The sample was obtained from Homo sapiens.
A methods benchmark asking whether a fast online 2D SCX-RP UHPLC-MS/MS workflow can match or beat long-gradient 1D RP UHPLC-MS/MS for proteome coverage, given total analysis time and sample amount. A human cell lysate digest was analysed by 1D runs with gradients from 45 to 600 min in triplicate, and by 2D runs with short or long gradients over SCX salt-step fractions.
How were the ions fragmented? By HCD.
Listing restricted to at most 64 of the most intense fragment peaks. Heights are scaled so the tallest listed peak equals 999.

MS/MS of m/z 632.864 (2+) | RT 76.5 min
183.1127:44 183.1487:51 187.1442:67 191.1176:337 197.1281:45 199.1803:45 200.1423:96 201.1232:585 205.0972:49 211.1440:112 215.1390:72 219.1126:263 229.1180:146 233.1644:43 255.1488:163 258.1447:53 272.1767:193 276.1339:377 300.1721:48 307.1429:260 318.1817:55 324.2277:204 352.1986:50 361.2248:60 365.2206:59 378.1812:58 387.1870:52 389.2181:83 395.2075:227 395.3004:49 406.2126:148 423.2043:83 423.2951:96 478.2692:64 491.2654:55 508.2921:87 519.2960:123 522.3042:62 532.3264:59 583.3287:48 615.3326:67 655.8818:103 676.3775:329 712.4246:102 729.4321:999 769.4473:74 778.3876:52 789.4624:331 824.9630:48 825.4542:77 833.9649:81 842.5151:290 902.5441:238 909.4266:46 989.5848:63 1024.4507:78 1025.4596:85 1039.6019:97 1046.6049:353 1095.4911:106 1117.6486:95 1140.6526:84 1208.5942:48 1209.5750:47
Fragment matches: 307.1429 y2 +C(+57.02)K; 406.2126 y3 +V; 519.2960 y4 +L; 729.4321 y6 +PL; 365.2206 y6^2; 842.5151 y7 +L; 989.5848 y8 +F; 1046.6049 y9 +G; 1117.6486 y10 +A; 219.1126 b2 +FA; 276.1339 b3 +G; 423.2043 b4 +F; 615.3326 b6-H2O; 191.1176 a2; 395.2075 a4; 183.1487 LP-CO internal; 205.0972 GF internal; 211.1440 LP internal; 318.1817 GFL internal; 324.2277 LPL internal; 389.2181 AGFL internal; 423.2951 PLLV internal; 583.3287 PLLVC(+57.02) internal
Interpretation: FAGFLPLLVC(+57.02)K, 0.99
Modifications: carbamidomethylation on C10; Calculated mass: 1263.7050 Da; From protein: Importin-4 (IPO4, Q8TEX9); Neutral mass: 1263.713 Da; Order not fixed by the main ion series: P6-L7, C10-K11